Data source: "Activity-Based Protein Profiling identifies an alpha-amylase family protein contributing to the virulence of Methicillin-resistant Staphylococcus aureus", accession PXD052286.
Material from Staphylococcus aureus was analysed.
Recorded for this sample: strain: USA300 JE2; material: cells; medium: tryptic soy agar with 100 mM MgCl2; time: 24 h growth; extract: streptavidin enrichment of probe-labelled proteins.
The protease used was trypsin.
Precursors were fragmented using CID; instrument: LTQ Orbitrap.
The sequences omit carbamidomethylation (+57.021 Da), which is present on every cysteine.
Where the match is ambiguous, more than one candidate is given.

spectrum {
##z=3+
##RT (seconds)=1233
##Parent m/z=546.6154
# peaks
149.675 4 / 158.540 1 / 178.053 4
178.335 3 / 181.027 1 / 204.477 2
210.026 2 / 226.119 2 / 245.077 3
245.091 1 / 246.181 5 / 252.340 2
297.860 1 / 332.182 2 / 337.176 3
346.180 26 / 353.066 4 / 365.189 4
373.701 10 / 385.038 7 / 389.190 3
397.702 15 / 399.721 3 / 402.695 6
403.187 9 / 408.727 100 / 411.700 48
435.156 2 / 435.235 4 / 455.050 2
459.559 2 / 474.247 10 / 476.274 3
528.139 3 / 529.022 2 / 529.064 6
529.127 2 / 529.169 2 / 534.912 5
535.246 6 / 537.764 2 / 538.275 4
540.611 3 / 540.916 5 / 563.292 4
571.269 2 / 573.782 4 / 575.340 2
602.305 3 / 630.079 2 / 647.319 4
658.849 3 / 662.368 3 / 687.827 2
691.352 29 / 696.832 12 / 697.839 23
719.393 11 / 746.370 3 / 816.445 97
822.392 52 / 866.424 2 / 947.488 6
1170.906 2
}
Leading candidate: PSHIGAQMPGSVTEVK (confidence 99%)
Modifications: none; Formula: C70H116N20O23S; Monoisotopic mass: 1636.8243 Da; Matched intensity: 76%; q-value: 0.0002; Peptide ends: one end was not made by the enzyme
Fragment matches:
- 408.73: y8++
- 816.45: y8
- 822.39: b8
- 411.70: b8++
- 691.35: b7
- 346.18: b7++
- 696.83: b14++
- 719.39: y7
- 474.25: y9++
- 403.19: b8-NH3++
- 947.49: y9
- 402.70: b8-H2O++
- 246.18: y2
- 563.29: b6
- 538.28: y10++
- 435.24: b4
- 399.72: y8-H2O++
- 662.37: y6
- 540.61: precursor-H2O+++
- 476.27: y4
- 658.85: y13++
- 602.31: y12++
- 337.18: b7-H2O++
- 746.37: b15++
- 687.83: b14-H2O++
- 571.27: PGSVTE internal
- 575.34: y5